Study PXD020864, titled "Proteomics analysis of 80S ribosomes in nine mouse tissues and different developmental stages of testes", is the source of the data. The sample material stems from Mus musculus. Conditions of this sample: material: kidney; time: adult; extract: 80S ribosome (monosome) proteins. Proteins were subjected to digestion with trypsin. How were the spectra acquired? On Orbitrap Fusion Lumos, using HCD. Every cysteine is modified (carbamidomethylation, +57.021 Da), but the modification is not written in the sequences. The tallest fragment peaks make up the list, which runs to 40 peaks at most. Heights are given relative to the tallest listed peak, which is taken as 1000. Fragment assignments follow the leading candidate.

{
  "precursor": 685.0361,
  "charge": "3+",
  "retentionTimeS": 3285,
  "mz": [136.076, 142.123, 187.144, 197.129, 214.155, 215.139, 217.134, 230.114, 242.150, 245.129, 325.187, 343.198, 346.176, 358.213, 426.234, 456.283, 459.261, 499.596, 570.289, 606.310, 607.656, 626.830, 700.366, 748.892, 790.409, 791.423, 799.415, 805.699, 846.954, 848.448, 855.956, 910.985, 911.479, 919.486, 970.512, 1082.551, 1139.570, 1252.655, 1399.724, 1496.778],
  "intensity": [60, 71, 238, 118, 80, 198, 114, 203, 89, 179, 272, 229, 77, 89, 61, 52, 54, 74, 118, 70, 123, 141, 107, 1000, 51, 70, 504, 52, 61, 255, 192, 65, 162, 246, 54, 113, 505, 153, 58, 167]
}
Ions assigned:
imm. Y: 136.076
a2: 187.144
b2-H2O: 197.129
int. QL-CO: 214.155
b2: 215.139
int. PF-CO: 217.134
int. TQ: 230.114
int. QL: 242.150
int. PF: 245.129
b3-H2O: 325.187
b3: 343.198
int. TPF: 346.176
int. PFI: 358.213
b4: 456.283
int. LTPF: 459.261
y11++: 570.289
y5: 606.310
y12++: 626.830
y13++: 700.366
y14++: 748.892
y15-H2O++: 790.409
y7: 791.423
y15++: 799.415
y16-H2O++: 846.954
y8: 848.448
y16++: 855.956
y17-H2O++: 910.985
y17-NH3++: 911.479
y9: 919.486
y18++: 970.512
y10: 1082.551
y11: 1139.570
y12: 1252.655
y13: 1399.724
y14: 1496.778
Best hit: ITQLTPFIGYAGGKTQTEK
Assignment confidence: firm
Competing matches: none
Mods: none; Molecular formula: C93H149N23O29; Calculated mass: 2052.0892 Da; Mass error: -1.3 ppm; Bond coverage: 13 of 18; Protein: Long-chain fatty acid transport protein 2 (Slc27a2, O35488); Position in protein: 429-447; Species: Mus musculus; Precursor neutral mass: 2052.086 Da